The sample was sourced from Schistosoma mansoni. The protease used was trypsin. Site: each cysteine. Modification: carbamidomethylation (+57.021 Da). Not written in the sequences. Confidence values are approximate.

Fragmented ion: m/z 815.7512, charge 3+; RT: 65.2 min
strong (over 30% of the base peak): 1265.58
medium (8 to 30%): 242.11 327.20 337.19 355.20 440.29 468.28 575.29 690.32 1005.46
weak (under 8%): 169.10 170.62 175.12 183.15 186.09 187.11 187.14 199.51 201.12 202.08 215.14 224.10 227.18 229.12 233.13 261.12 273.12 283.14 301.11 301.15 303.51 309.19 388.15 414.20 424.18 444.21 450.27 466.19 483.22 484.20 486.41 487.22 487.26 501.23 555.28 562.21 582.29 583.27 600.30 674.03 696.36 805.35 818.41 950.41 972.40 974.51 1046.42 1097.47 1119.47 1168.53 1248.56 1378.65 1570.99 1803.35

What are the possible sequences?
VSNADIIPGSILPYSLDDSGHFK
P(correct): 99%

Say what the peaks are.
b2-H2O (169.10), internal NA (186.09), b2 (187.11), internal SI (201.12), internal SN (202.08), internal PGS-H2O (224.10), internal II (227.18), internal DI (229.12), internal PY-CO (233.13), internal PGS (242.11), internal PY (261.12), internal SNA (273.12), b3-H2O (283.14), internal NAD (301.11), b3 (301.15), internal IPGS (355.20), internal SNAD (388.15), internal NADI (414.20), internal PGSIL (468.28), b5 (487.22), y5 (575.29), b6-H2O (582.29), b6-NH3 (583.27), b6 (600.30), y6 (690.32), b7-NH3 (696.36), y7 (805.35), y15++ (818.41), y9 (1005.46), y10 (1168.53), y11-NH3 (1248.56), y11 (1265.58), y12 (1378.65)

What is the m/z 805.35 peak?
m/z 805.35: y7, the last 7 residues (DDSGHFK), charge 1+.

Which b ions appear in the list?
b2, b3, b5 and b6.

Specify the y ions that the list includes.
y5, y6, y7, y9, y10, y11, y12 and y15.